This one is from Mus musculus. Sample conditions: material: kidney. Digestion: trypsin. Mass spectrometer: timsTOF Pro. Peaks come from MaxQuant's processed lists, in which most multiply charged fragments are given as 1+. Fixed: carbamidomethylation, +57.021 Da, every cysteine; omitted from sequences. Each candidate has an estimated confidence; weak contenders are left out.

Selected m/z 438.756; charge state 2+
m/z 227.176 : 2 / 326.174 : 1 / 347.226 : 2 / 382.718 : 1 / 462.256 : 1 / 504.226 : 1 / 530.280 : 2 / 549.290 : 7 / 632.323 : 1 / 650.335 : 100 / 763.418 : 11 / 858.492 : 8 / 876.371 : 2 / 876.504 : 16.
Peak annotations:
ion	m/z
y2	347.226
y3	462.256
y4	549.290
y5	650.335
y6	763.418
b2	227.176
b5	530.280
y5-H2O	632.323
prec	876.504
internal-TSDK[Lactyl]	504.226
Hits: {"LITSDK[Lactyl]K": "75%"}
Neutral mass: 875.497 Da